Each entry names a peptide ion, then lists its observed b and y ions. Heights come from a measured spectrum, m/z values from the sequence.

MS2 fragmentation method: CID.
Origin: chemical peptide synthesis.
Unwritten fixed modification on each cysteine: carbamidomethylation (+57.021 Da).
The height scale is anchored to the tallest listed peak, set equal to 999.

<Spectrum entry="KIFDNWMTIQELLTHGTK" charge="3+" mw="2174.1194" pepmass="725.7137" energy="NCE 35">
<productMz>242.186 248.160 272.148 305.182 385.232 389.255 402.706 442.241 449.753 468.226 504.282 513.783 518.750 543.289 570.325 575.292 618.325 620.848 639.321 656.373 686.369 703.842 760.384 769.457 779.408 804.404 816.926 836.430 867.450 893.943 898.499 935.444 935.980 964.490 967.477 1024.020 1026.558 1036.492 1139.642 1149.576 1240.690 1277.635 1371.730 1406.677 1519.761 1557.809 1632.845 1733.893</productMz>
<height>26 6 1 78 20 21 14 102 24 18 209 33 47 204 62 34 36 51 41 219 79 173 25 182 69 76 42 363 25 151 285 114 114 35 999 829 241 137 55 118 39 34 21 13 1 1 1 3</height>
<ann>"b2" "y2" "y5(2+)" "y3" "y7(2+)" "b3" "b6(2+)" "y4" "y8(2+)" "b7(2+)" "b4" "y9(2+)" "b8(2+)" "y5" "y10(2+)" "b9(2+)" "b5" "y11(2+)" "b10(2+)" "y6" "y12(2+)" "b11(2+)" "b12(2+)" "y7" "y13(2+)" "b6" "b13(2+)" "y14(2+)" "b14(2+)" "y15(2+)" "y8" "b7" "b15(2+)" "b16(2+)" "y16(2+)" "y17(2+)" "y9" "b8" "y10" "b9" "y11" "b10" "y12" "b11" "b12" "y13" "b13" "b14"</ann>
</Spectrum>

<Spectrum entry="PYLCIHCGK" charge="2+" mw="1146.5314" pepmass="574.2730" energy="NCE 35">
<productMz>204.134 251.116 261.123 364.165 374.207 387.673 444.215 501.220 501.224 525.747 534.238 614.308 647.322 774.339 784.381 887.423 944.412 1001.433 1050.486</productMz>
<height>47 103 441 278 170 35 111 478 478 349 215 201 140 606 284 999 141 63 155</height>
<ann>"y2" "y4(2+)" "b2" "y3" "b3" "y6(2+)" "y7(2+)" "b8(2+)" "y4" "y8(2+)" "b4" "y5" "b5" "y6" "b6" "y7" "b7" "b8" "y8"</ann>
</Spectrum>

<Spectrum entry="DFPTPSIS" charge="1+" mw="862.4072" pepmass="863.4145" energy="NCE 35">
<productMz>263.103 306.166 360.155 403.219 461.203 504.266 558.256 601.319 645.288 748.388 758.372</productMz>
<height>1 2 2 586 27 10 10 999 47 33 783</height>
<ann>"b2" "y3" "b3" "y4" "b4" "y5" "b5" "y6" "b6" "y7" "b7"</ann>
</Spectrum>

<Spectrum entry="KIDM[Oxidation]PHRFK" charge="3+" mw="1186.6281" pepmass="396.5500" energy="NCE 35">
<productMz>147.113 242.186 252.628 294.174 294.181 301.154 342.701 357.213 369.684 416.218 447.734 450.282 473.732 504.249 530.274 587.341 601.301 684.394</productMz>
<height>25 9 4 30 30 9 54 75 999 268 26 40 361 12 887 17 4 18</height>
<ann>"y1" "b2" "b4(2+)" "y4(2+)" "y2" "b5(2+)" "y5(2+)" "b3" "b6(2+)" "y6(2+)" "b7(2+)" "y3" "y7(2+)" "b4" "y8(2+)" "y4" "b5" "y5"</ann>
</Spectrum>

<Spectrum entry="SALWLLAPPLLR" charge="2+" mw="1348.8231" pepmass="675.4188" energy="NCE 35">
<productMz>272.160 288.203 390.261 401.287 458.240 498.340 539.842 571.324 595.393 596.384 666.430 684.408 755.445 779.514 852.498 892.598 949.551 1062.635 1078.677 1175.719 1191.761</productMz>
<height>21 8 1 5 50 19 35 172 999 192 447 96 777 239 9 94 2 10 13 18 1</height>
<ann>"b3" "y2" "y7(2+)" "y3" "b4" "y4" "y9(2+)" "b5" "y5" "y10(2+)" "y6" "b6" "b7" "y7" "b8" "y8" "b9" "b10" "y9" "b11" "y10"</ann>
</Spectrum>

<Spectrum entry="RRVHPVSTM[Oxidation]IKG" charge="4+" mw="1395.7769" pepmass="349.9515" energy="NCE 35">
<productMz>157.108 159.113 183.784 204.134 216.135 232.631 249.158 275.172 278.168 283.154 311.851 313.210 317.218 323.698 326.670 360.863 362.199 373.233 376.205 398.557 412.278 414.233 416.749 424.731 441.256 464.254 467.272 493.260 540.790 549.337 565.301 597.332 620.845 646.390 652.333 751.402 848.455</productMz>
<height>4 17 2 61 23 225 789 999 259 300 56 14 654 110 127 106 3 796 4 11 18 11 464 438 49 637 352 2 216 5 108 74 1 1 341 3 1</height>
<ann>"b2(2+)" "y3(2+)" "b4(3+)" "y2" "b5(3+)" "y4(2+)" "b6(3+)" "b4(2+)" "b7(3+)" "y5(2+)" "b8(3+)" "b2" "y3" "b5(2+)" "y6(2+)" "b9(3+)" "y10(3+)" "b6(2+)" "y7(2+)" "b10(3+)" "b3" "y11(3+)" "b7(2+)" "y8(2+)" "b11(3+)" "y4" "b8(2+)" "y9(2+)" "b9(2+)" "b4" "y5" "b10(2+)" "y11(2+)" "b5" "y6" "y7" "y8"</ann>
</Spectrum>

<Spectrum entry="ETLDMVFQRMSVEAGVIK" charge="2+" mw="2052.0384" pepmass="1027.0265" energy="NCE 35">
<productMz>344.182 359.265 416.287 459.209 467.257 487.324 545.308 560.776 590.249 609.337 616.366 626.297 689.317 715.435 719.347 732.406 783.868 797.926 802.467 819.387 836.386 847.897 855.439 897.432 933.507 953.974 962.505 1089.609 1120.546 1217.667 1251.586 1338.618 1364.735 1437.687 1463.804 1566.729 1594.844 1637.766 1694.788 1709.871 1793.856 1822.955 1906.940 1924.003</productMz>
<height>24 52 166 72 71 296 70 91 76 63 161 34 222 98 114 184 136 999 218 308 130 300 266 214 333 330 759 176 133 151 190 90 224 595 37 424 83 114 40 69 350 15 128 24</height>
<ann>"b3" "y3" "y4" "b4" "y9(2+)" "y5" "y10(2+)" "b9(2+)" "b5" "y11(2+)" "y6" "b10(2+)" "b6" "y7" "b12(2+)" "y13(2+)" "b13(2+)" "y14(2+)" "y8" "b14(2+)" "b7" "b15(2+)" "y15(2+)" "b16(2+)" "y9" "b17(2+)" "y17(2+)" "y10" "b9" "y11" "b10" "b11" "y12" "b12" "y13" "b13" "y14" "b14" "b15" "y15" "b16" "y16" "b17" "y17"</ann>
</Spectrum>

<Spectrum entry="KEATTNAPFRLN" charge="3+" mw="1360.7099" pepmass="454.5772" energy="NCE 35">
<productMz>133.061 165.095 246.145 258.145 266.142 275.161 323.687 329.182 358.682 359.206 402.246 407.209 416.227 466.751 480.743 517.275 531.277 549.314 552.793 558.793 615.336 617.315 645.320 646.367 716.357 717.404 813.410 831.447 960.479</productMz>
<height>19 4 17 22 8 4 999 11 455 242 53 178 64 22 95 16 33 137 29 131 183 47 390 848 293 131 2 3 1</height>
<ann>"y1" "b3(2+)" "y2" "b2" "b5(2+)" "y4(2+)" "y5(2+)" "b3" "b7(2+)" "y6(2+)" "y3" "b8(2+)" "y7(2+)" "y8(2+)" "b9(2+)" "y9(2+)" "b5" "y4" "y10(2+)" "b10(2+)" "b11(2+)" "y11(2+)" "b6" "y5" "b7" "y6" "b8" "y7" "b9"</ann>
</Spectrum>